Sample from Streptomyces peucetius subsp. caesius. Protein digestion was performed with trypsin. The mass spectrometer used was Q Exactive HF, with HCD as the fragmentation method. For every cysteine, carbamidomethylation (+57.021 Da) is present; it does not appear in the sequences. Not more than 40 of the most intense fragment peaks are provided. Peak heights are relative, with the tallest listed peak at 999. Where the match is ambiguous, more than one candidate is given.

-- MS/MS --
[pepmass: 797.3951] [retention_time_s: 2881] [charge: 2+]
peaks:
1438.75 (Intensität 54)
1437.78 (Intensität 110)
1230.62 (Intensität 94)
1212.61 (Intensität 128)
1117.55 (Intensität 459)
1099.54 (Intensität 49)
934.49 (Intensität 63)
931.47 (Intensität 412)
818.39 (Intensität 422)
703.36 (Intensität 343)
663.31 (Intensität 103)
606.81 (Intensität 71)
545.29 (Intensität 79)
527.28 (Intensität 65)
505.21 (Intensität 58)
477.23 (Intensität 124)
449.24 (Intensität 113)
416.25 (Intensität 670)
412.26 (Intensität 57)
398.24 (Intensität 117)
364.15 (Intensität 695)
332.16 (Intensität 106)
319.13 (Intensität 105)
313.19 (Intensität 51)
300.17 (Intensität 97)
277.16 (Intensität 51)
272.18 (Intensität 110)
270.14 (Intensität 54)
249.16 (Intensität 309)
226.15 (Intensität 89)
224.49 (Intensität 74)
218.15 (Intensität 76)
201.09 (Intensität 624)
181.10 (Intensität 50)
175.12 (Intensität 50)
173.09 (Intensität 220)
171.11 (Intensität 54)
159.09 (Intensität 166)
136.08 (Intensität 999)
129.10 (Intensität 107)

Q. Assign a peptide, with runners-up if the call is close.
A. AEYIWIDGTEPTAK
Match confidence: 0.99
Alternative assignments: n/a

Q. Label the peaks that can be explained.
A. 129.10 is y1-H2O | 136.08 is imm. Y | 159.09 is imm. W | 173.09 is a2 | 201.09 is b2 | 218.15 is y2 | 249.16 is int. YI-CO | 270.14 is int. PTA | 272.18 is int. IW-CO | 277.16 is int. YI | 300.17 is int. IW | 364.15 is b3 | 398.24 is y4-H2O | 416.25 is y4 | 449.24 is a4 | 477.23 is b4 | 527.28 is y5-H2O | 545.29 is y5 | 663.31 is b5 | 703.36 is y7 | 818.39 is y8 | 931.47 is y9 | 1099.54 is y10-H2O | 1117.55 is y10 | 1212.61 is y11-H2O

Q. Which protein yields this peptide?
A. Glutamine synthetase (OGH68_09730, A0ABY6I683), residues 5 to 18.

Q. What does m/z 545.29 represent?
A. The peak at m/z 545.29 is the ion y5, which here means the last 5 residues (EPTAK), charge 1+.